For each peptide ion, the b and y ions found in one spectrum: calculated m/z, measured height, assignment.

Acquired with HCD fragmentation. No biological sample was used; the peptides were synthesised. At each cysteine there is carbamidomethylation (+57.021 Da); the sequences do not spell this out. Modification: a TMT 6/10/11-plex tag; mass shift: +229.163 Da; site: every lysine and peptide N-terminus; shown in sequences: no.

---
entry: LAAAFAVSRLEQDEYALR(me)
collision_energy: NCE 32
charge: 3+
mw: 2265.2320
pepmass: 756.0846
peak_mz: [801.446, 665.362, 983.018, 865.967, 679.903, 962.500, 343.254, 774.471, 1039.560, 908.447, 947.499, 536.319, 414.291, 703.434, 558.840, 780.389, 891.463, 556.366, 926.981, 485.328, 873.540, 743.933, 855.944, 1037.490, 1150.574, 746.891, 615.382, 782.410, 373.256, 302.219]
h: [100, 71, 65, 52, 50, 49, 46, 45, 42, 28, 27, 26, 25, 25, 21, 21, 20, 19, 18, 15, 15, 14, 14, 14, 14, 9, 8, 8, 7, 5]
label: ["b13^2", "y5", "b16^2", "b14^2", "b11^2", "y17^2", "b1", "b6", "b17^2", "y7", "b15^2", "y4", "b2", "b5", "b9^2", "y6", "y15^2", "b4", "y16^2", "b3", "b7", "b12^2", "y14^2", "y8", "y9", "y12^2", "b10^2", "y13^2", "y3", "y2"]

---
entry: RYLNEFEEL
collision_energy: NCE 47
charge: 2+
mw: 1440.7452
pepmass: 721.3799
peak_mz: [453.256, 388.734, 132.102, 776.462, 386.271, 905.504, 662.419, 549.335, 526.790, 591.311, 261.145, 1052.573, 1181.615]
h: [100, 73, 60, 49, 46, 41, 20, 15, 12, 7, 4, 4, 3]
label: ["b5^2", "b4^2", "y1", "b4", "b1", "b5", "b3", "b2", "b6^2", "b7^2", "y2", "b6", "b7"]

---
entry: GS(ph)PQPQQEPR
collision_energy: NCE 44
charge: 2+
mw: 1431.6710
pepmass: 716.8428
peak_mz: [272.172, 979.496, 287.192, 175.119, 754.384, 454.190, 679.301, 529.273]
h: [100, 43, 28, 26, 24, 9, 9, 3]
label: ["y2", "y8", "b1", "y1", "y6", "b2", "b4", "y4"]